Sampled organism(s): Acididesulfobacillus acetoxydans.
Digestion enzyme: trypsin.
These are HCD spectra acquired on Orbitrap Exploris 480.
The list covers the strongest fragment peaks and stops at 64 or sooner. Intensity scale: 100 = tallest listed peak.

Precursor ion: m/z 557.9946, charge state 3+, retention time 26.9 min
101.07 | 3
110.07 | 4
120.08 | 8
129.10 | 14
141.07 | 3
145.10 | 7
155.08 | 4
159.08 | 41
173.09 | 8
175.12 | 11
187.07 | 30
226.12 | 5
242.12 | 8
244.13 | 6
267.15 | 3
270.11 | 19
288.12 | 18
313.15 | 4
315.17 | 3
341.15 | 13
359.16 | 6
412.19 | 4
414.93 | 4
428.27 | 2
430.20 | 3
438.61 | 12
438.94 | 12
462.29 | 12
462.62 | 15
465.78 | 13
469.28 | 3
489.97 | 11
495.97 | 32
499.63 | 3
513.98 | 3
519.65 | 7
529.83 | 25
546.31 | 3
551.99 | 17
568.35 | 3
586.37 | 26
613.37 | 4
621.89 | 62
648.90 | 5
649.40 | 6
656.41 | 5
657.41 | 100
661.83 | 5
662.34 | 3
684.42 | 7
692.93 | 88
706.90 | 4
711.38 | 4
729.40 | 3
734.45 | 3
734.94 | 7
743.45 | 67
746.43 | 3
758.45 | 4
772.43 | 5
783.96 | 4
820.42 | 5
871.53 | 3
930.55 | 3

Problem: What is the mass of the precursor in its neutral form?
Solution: Subtract 1.00728 from the m/z and multiply the result by 3: 1670.962 Da.

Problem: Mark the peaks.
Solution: 175.12 y1 +R, 746.43 y6, 930.55 y8 +AI, 465.78 y8++, 529.83 y9++ +K, 586.37 y10++ +L, 621.89 y11++ +A, 657.41 y12++ +A, 692.93 y13++ +A, 462.29 y13+++, 743.45 y14++ +T, 495.97 y14+++, 519.65 y15+++ +A, 187.07 b2 +DA, 288.12 b3 +T, 359.16 b4 +A, 430.20 b5 +A, 729.40 y6-NH3, 613.37 y11-NH3++, 648.90 y12-NH3++, 684.42 y13-NH3++, 734.45 y14-H2O++, 734.94 y14-NH3++, 270.11 b3-H2O, 341.15 b4-H2O, 412.19 b5-H2O, 159.08 a2, 551.99 parent-H2O+++, 145.10 int(AT-CO), 155.08 int(AT-H2O), 173.09 int(AT), 226.12 int(ATA-H2O), 244.13 int(ATA), 315.17 int(ATAA), 101.07 imm. Q, 462.62 y13+++ isotope, 649.40 y12-NH3++ isotope

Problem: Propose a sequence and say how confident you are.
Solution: DATAAALKAIQSTVRR [0.99]